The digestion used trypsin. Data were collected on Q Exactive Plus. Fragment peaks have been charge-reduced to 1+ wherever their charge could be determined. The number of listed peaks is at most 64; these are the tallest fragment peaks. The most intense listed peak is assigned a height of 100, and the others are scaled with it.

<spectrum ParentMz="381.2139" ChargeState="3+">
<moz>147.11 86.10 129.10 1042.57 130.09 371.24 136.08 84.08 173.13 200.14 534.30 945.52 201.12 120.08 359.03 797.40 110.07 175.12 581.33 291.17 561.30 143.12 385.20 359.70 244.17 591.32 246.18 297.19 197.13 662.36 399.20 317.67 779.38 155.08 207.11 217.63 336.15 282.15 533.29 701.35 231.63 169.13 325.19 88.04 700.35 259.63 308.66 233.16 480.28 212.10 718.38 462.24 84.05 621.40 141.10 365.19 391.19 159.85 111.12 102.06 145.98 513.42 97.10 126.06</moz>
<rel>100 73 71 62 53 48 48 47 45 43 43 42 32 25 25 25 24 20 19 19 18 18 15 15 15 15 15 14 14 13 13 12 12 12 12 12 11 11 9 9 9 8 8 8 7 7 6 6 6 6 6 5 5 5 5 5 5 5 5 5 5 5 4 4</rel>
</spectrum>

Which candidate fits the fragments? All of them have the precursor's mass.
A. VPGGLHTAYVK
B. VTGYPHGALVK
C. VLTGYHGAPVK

A fits best.

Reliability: 0.90
Assigned peaks:
| m/z | ion |
|---|---|
| 84.08 | immonium K-NH3 |
| 86.10 | immonium L/I |
| 110.07 | immonium H |
| 129.10 | y1-H2O |
| 130.09 | y1-NH3 |
| 136.08 | immonium Y |
| 147.11 | y1 |
| 155.08 | internal PG |
| 169.13 | a2 |
| 197.13 | b2 |
| 212.10 | internal PGG |
| 246.18 | y2 |
| 291.17 | y5^2 |
| 325.19 | internal PGGL |
| 336.15 | internal TAY |
| 359.70 | y6^2 |
| 462.24 | internal PGGLH |
| 480.28 | y4 |
| 581.33 | y5 |
| 662.36 | b7 |
| 945.52 | y9 |
| 1042.57 | y10 |